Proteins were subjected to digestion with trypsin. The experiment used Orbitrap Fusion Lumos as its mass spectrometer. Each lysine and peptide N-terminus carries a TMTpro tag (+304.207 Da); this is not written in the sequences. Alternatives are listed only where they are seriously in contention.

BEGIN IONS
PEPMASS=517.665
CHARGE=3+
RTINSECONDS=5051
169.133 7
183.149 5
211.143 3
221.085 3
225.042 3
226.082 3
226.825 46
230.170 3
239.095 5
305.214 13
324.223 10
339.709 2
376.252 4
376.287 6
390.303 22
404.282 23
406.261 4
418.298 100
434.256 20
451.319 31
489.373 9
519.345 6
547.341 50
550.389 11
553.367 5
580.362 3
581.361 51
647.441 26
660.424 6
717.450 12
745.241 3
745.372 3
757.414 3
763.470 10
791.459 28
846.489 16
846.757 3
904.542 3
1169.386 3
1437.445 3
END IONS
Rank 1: EIPFIPVK
ID confidence: firm
Mods: only the fixed ones
Explained intensity: 37%
Cleavages seen: 6 of 7
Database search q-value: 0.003
Fragment matches:
  305.214 intact tag
  324.223 y3^2+
  406.261 a1
  434.256 b1
  451.319 y1
  519.345 a2
  547.341 b2
  550.389 y2
  647.441 y3
  763.470 a4
  791.459 b4
  904.542 b5